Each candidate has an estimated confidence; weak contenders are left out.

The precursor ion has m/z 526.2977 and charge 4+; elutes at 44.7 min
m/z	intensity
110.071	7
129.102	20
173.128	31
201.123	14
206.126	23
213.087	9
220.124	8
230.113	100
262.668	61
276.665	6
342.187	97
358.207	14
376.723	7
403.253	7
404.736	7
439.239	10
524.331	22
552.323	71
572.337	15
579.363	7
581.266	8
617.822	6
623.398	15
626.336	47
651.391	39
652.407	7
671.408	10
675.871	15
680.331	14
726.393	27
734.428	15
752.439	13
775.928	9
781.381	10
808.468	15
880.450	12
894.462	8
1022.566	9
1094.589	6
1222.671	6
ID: ARNPLVTVSDLQHVTLKPN
Confidence: 99%
Other contenders: none found
Chemical formula: C92H156N28O28; Calculated monoisotopic mass: 2101.1644 Da; Precursor error: -1.3 ppm; Explained intensity: 76%; Protein match: Proline-rich protein 11 (PRR11, Q96HE9); Species: Homo sapiens; Measured neutral mass: 2101.162 Da
Assigned peaks: y2+ 230.113; y3+ 358.207; y5+ 572.337; y6+ 671.408; y7+ 808.468; y7++ 404.736; y11++ 626.336; y12++ 675.871; y13++ 726.393; y14++ 775.928; b3+ 342.187; b4+ 439.239; b4++ 220.124; b5+ 552.323; b5++ 276.665; b6+ 651.391; b7+ 752.439; b7++ 376.723; y2-NH3+ 213.087; y11-NH3++ 617.822; b7-H2O+ 734.428; a5+ 524.331; a6+ 623.398; VT-CO internal 173.128; VT internal 201.123; imm(H) 110.071

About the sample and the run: The sample originates from Homo sapiens. Ions fragmented via HCD.